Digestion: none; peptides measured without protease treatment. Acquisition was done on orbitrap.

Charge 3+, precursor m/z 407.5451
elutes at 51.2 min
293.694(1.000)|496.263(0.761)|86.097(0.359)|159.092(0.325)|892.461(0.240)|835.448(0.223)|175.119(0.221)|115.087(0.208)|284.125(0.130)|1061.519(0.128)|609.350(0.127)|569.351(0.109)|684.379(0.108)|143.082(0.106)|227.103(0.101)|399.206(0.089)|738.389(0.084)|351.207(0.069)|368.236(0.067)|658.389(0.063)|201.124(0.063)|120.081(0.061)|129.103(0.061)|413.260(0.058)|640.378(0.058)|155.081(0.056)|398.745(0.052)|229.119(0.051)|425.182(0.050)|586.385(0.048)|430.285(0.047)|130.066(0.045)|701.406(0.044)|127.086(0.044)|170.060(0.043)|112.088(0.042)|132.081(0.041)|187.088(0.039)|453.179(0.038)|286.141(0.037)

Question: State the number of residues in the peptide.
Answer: The peptide has 11 residues.

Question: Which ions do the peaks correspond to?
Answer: imm. L/I 86.097, imm. R-NH3 112.088, a2 115.087, int GP-CO 127.086, b2 143.082, int GP 155.081, imm. W 159.092, y1 175.119, int PE 227.103, int GPE 284.125, y3 399.206, y4 496.263, y5 609.350, y6 738.389, y7 835.448, y8 892.461, y9-NH3 1061.519

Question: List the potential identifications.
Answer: AAWGPELPSHR (99%)

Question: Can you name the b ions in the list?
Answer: b2.